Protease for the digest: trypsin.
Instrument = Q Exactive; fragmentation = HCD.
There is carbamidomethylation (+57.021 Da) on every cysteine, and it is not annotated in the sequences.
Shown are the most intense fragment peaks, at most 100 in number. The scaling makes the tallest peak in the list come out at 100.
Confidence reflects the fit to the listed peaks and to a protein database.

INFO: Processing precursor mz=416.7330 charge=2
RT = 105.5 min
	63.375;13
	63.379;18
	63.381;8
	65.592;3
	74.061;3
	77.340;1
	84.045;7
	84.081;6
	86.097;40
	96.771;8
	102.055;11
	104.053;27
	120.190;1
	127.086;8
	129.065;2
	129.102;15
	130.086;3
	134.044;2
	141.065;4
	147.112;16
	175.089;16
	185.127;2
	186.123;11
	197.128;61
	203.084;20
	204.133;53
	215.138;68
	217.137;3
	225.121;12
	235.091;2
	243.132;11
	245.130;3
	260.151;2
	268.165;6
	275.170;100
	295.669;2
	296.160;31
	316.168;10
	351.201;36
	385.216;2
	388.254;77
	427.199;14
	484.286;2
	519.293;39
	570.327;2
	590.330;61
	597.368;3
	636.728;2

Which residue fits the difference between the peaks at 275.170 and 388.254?
For a gap of 113.084, the match is leucine or isoleucine (L/I), with residue mass 113.084.

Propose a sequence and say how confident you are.
ELAMIAGK
Confidence: 99%

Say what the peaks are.
84.05 is immonium E-H2O, 84.08 is immonium K-NH3, 86.10 is immonium L/I, 102.06 is a1, 104.05 is immonium M, 129.07 is int AG, 129.10 is y1-H2O, 130.09 is y1-NH3, 147.11 is y1, 175.09 is int AM-CO, 185.13 is int LA, 186.12 is y2-H2O, 203.08 is int AM, 204.13 is y2, 215.14 is a2, 217.14 is int MI-CO, 225.12 is b2-H2O, 243.13 is b2, 245.13 is int MI, 260.15 is y5^2+, 275.17 is y3, 295.67 is y6^2+, 296.16 is b3-H2O, 316.17 is int LAM, 388.25 is y4, 427.20 is b4-H2O, 519.29 is y5, 590.33 is y6